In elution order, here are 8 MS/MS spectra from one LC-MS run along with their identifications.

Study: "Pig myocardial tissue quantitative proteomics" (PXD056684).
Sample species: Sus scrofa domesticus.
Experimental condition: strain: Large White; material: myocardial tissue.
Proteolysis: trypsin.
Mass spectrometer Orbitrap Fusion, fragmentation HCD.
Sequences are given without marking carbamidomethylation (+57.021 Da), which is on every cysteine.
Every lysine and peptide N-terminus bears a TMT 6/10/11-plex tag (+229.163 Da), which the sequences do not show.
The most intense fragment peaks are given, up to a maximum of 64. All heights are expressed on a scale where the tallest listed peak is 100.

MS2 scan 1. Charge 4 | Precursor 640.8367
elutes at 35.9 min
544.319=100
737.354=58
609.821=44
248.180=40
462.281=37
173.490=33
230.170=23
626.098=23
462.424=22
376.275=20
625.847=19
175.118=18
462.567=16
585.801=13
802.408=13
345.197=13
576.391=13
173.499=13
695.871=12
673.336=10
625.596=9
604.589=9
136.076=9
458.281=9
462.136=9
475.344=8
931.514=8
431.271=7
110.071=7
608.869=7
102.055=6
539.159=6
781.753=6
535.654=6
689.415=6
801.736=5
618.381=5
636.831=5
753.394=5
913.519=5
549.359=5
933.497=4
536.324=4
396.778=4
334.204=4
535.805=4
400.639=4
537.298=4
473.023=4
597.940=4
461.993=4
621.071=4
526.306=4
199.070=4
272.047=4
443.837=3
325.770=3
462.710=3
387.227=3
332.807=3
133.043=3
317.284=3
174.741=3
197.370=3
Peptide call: DLPNRTEDTSDPEKTVER 90%
Peak identities: y1 at 175.118, y5^2+ at 431.271, y7^2+ at 544.319, y10^2+ at 695.871, b1 at 345.197, b2 at 458.281, b8^2+ at 585.801, b11^2+ at 737.354, y7-NH3^2+ at 535.805, y9-NH3^2+ at 636.831, int(PEKTVE) at 913.519, imm. E at 102.055, whole tag at 230.170

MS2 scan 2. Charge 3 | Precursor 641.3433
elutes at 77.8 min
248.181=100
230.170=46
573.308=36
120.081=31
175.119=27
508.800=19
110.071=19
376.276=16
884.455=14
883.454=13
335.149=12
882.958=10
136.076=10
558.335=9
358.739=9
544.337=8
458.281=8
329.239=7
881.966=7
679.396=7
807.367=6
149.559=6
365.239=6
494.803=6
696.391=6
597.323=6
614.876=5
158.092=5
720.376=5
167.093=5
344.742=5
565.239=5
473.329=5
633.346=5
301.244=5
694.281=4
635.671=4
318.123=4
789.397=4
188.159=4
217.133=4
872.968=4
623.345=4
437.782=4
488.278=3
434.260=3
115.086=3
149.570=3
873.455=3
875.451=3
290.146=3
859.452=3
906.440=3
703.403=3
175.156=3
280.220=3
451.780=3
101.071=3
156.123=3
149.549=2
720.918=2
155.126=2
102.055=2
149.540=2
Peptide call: KEWNVLETECR 99%
Peak identities: y1 at 175.119, y2 at 335.149, y4 at 565.239, y5 at 694.281, y6 at 807.367, y7 at 906.440, b2^2+ at 358.739, b3^2+ at 451.780, b4^2+ at 508.800, b5^2+ at 558.335, b6^2+ at 614.876, b7^2+ at 679.396, y1-NH3 at 158.092, y2-NH3 at 318.123, b8-H2O^2+ at 720.918, parent-NH3^3+ at 635.671, imm. E at 102.055, whole tag at 230.170

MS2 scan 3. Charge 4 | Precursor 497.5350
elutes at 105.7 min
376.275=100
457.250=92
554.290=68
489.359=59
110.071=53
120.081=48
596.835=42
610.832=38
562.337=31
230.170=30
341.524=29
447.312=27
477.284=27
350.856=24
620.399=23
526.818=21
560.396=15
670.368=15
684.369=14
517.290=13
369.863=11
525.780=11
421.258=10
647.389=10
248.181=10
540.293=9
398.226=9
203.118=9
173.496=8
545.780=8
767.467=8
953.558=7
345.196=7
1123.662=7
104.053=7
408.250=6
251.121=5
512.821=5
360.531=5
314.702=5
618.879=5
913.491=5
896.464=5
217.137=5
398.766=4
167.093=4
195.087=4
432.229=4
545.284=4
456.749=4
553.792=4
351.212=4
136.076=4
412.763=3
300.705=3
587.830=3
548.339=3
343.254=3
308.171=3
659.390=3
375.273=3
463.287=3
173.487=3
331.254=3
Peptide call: DSLRPDHGLFMIK 99%
Peak identities: y1 at 376.275, y2 at 489.359, y3 at 620.399, y4 at 767.467, b1 at 345.196, b2 at 432.229, b4^2+ at 351.212, b6 at 913.491, b6^2+ at 457.250, b7^2+ at 525.780, b7^3+ at 350.856, b8^2+ at 554.290, b8^3+ at 369.863, b9^2+ at 610.832, b10^2+ at 684.369, b6-NH3 at 896.464, b8-H2O^2+ at 545.284, b8-NH3^2+ at 545.780, int(HG-CO) at 167.093, int(HG) at 195.087, int(HGL) at 308.171, imm. M at 104.053, imm. H at 110.071, imm. F at 120.081, whole tag at 230.170

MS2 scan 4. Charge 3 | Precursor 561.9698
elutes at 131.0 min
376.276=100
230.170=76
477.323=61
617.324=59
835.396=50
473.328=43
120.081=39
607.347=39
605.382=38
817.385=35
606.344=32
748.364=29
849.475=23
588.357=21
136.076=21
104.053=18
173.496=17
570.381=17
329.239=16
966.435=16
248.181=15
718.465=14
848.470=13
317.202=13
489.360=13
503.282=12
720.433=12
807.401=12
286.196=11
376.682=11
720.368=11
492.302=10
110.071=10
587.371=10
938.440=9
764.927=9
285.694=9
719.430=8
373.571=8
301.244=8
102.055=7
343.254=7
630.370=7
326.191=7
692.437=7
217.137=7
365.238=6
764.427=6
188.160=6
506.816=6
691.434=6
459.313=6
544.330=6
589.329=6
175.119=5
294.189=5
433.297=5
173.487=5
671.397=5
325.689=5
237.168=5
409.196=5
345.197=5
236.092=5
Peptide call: SWNMSMLQTK 99%
Peak identities: y1 at 376.276, y2 at 477.323, y3 at 605.382, y4 at 718.465, b1 at 317.202, b2 at 503.282, b3 at 617.324, b4 at 748.364, b5 at 835.396, b6 at 966.435, y2-H2O at 459.313, y3-H2O at 587.371, y3-NH3 at 588.357, y3-H2O^2+ at 294.189, b5-H2O at 817.385, a3 at 589.329, a4 at 720.368, a5 at 807.401, a6 at 938.440, imm. M at 104.053, whole tag at 230.170

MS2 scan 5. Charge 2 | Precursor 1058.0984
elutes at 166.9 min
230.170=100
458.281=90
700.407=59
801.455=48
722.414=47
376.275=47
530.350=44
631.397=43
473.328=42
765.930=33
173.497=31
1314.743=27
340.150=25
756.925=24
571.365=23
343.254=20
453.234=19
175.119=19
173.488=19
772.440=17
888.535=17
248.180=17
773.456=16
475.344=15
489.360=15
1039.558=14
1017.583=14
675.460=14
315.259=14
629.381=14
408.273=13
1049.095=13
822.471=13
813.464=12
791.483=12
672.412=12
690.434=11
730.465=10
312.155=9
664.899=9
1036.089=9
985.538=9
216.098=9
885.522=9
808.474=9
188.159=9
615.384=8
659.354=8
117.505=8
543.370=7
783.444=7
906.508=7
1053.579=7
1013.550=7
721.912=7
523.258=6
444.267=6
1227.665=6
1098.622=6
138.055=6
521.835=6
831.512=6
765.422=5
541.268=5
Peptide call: LDIETPSLEGTVTGPK 99%
Peak identities: y1 at 376.275, y2 at 473.328, y3 at 530.350, y4 at 631.397, y5 at 730.465, y6 at 831.512, y7 at 888.535, y8 at 1017.583, y11 at 1314.743, b1 at 343.254, b2 at 458.281, b3 at 571.365, b4 at 700.407, b5 at 801.455, b7 at 985.538, b8 at 1098.622, b9 at 1227.665, b5-H2O at 783.444, a1 at 315.259, a3 at 543.370, a4 at 672.412, a5 at 773.456, parent-H2O^2+ at 1049.095, whole tag at 230.170
Another precursor seems to contribute: LKDLNSQADSLMTSSAFDTSQVK (3+), giving y2 at 475.344, y4 at 690.434, y5 at 791.483, y6 at 906.508, y7 at 1053.579

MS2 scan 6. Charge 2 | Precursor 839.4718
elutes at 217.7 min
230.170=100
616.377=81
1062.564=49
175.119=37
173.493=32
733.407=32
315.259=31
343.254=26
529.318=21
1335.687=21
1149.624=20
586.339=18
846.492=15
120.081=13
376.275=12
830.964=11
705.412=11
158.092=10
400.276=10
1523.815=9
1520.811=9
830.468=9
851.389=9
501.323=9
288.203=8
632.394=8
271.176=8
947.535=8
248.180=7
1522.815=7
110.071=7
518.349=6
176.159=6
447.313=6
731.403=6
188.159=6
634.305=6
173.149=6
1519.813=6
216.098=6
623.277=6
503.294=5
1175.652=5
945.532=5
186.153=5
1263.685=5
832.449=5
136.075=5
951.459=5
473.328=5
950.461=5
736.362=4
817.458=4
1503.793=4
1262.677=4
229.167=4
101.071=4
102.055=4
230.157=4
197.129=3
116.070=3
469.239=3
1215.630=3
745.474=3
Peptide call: IGEGFLTDLSQLR 99%
Peak identities: y1 at 175.119, y2 at 288.203, y4 at 503.294, y5 at 616.377, y6 at 731.403, y7 at 832.449, y8 at 945.532, y10 at 1149.624, y12 at 1335.687, b1 at 343.254, b2 at 400.276, b3 at 529.318, b4 at 586.339, b5 at 733.407, b6 at 846.492, b7 at 947.535, b8 at 1062.564, b9 at 1175.652, b10 at 1262.677, y1-NH3 at 158.092, y2-NH3 at 271.176, a1 at 315.259, a3 at 501.323, a5 at 705.412, parent-H2O^2+ at 830.468, parent-NH3^2+ at 830.964, int(SQ) at 216.098, imm. Q at 101.071, imm. E at 102.055, imm. F at 120.081, whole tag at 230.170, b10 isotope at 1263.685

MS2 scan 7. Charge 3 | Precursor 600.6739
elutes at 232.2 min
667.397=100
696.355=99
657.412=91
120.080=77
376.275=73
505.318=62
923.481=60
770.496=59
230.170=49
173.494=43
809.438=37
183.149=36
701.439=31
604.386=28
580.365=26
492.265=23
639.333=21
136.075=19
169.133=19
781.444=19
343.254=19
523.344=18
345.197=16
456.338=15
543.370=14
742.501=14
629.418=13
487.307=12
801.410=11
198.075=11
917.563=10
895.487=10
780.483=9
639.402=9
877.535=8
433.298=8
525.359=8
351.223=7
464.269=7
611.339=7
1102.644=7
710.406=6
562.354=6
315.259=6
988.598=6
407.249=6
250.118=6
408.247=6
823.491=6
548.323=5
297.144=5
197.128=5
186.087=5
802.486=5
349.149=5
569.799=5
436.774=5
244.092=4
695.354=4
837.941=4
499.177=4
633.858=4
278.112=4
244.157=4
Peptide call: DFFGINPISGFK 99%
Peak identities: y1 at 376.275, y2 at 523.344, y3 at 580.365, y4 at 667.397, y5 at 780.483, y6 at 877.535, b1 at 345.197, b2 at 492.265, b3 at 639.333, b4 at 696.355, b5 at 809.438, b6 at 923.481, y3-H2O at 562.354, a2 at 464.269, a3 at 611.339, a5 at 781.444, a6 at 895.487, imm. F at 120.080, whole tag at 230.170

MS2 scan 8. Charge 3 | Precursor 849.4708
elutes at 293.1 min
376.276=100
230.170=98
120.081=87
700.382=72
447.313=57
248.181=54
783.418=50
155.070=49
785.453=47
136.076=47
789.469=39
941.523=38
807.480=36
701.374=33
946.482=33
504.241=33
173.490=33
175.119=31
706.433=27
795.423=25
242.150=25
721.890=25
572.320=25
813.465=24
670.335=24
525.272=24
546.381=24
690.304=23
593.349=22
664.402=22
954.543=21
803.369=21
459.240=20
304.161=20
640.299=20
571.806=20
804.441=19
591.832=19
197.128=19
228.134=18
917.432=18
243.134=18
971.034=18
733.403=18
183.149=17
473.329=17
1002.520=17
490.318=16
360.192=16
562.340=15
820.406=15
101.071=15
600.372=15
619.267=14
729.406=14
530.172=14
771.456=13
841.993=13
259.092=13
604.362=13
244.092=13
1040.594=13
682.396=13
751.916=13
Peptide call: NNPDLYLTELLNLAENNK 90%
Peak identities: y1 at 376.276, y2 at 490.318, y3 at 604.362, y4 at 733.403, y5 at 804.441, b4 at 670.335, b5 at 783.418, b6 at 946.482, imm. Y at 136.076, whole tag at 230.170